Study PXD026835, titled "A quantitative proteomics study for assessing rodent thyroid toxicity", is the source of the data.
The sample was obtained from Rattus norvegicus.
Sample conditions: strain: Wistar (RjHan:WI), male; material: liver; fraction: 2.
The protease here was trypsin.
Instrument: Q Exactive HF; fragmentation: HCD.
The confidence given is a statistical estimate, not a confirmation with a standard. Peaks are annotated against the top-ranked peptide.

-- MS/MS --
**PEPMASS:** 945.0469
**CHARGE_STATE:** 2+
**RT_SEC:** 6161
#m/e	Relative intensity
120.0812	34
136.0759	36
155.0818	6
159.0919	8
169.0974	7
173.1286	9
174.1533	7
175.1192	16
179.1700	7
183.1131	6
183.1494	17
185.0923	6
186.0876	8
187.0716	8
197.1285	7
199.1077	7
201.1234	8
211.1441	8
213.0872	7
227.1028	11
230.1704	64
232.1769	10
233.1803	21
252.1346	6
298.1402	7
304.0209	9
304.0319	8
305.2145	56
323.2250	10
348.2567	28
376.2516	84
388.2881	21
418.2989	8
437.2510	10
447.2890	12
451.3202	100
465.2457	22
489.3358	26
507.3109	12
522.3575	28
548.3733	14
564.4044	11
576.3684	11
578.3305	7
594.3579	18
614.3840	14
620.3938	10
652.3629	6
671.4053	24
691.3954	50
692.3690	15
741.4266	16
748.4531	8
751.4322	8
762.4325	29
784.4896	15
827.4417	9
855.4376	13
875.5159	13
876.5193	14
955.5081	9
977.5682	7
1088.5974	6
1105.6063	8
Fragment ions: 451.3202 [y1] | 376.2516 [b1] | 305.2145 [whole tag] | 691.3954 [b4] | 136.0759 [imm Y] | 762.4325 [b5] | 348.2567 [a1] | 489.3358 [b2] | 671.4053 [y3] | 784.4896 [y4] | 692.3690 [y10-NH3²⁺] | 614.3840 [y2] | 548.3733 [a3] | 876.5193 [b6+i] | 875.5159 [b6] | 576.3684 [b3] | 173.1286 [internal-LS-CO] | 201.1234 [internal-LS] | 1105.6063 [b8] | 187.0716 [internal-DA] | 183.1131 [internal-LS-H2O]
Likeliest peptide: (+304.21)-ALSDALTELGYK(+304.21)
Estimated probability: 99%
Modifications: a TMTpro tag on the N-terminus and a TMTpro tag on K12; Theoretical neutral mass: 1888.0803 Da; Error: -0.5 ppm; Taxon: Rattus norvegicus; Observed mass: 1888.079 Da